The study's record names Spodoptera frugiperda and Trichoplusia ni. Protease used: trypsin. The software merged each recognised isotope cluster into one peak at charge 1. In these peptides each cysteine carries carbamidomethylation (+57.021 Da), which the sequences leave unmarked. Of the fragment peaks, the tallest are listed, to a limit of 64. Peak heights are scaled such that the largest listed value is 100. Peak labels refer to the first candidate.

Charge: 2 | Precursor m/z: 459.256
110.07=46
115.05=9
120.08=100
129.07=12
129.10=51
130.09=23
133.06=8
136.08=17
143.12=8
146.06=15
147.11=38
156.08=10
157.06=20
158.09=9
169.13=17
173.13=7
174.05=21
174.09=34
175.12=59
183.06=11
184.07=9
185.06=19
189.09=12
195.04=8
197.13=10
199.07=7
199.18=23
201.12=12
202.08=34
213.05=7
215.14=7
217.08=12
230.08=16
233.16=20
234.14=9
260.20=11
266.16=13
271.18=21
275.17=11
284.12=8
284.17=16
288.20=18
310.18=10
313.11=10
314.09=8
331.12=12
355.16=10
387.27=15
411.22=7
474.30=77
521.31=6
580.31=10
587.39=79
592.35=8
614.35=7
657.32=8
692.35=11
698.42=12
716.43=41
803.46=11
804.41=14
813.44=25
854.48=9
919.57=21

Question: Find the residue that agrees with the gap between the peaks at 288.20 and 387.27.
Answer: A difference of 99.07 is observed; it matches valine (V), residue mass 99.07.

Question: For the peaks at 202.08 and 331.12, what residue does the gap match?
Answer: The residue mass of glutamate (E) is 129.04, which matches the gap of 129.04.

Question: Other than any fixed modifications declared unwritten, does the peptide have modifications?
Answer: No.

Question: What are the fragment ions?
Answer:
| m/z | ion |
|---|---|
| 587.39 | y5+ |
| 474.30 | y4+ |
| 175.12 | y1+ |
| 716.43 | y6+ |
| 174.09 | a2+ |
| 202.08 | b2+ |
| 271.18 | y2-NH3+ |
| 185.06 | b2-NH3+ |
| 288.20 | y2+ |
| 387.27 | y3+ |
| 698.42 | y6-H2O+ |
| 331.12 | b3+ |
| 803.46 | y7+ |
| 313.11 | b3-H2O+ |
| 184.07 | b2-H2O+ |
| 158.09 | y1-NH3+ |
| 314.09 | b3-NH3+ |

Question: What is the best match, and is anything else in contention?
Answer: NSELSVIR
ID confidence: confident, 99%

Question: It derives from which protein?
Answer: Regulatory protein zeste (SFRICE_002719, A0A2H1W046, Spodoptera frugiperda), residues 401 to 408.

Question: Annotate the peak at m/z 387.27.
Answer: mz=387.27; ion=y3+; description=the last 3 residues (VIR), charge 1+

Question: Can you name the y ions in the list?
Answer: y1, y2, y3, y4, y5, y6 and y7.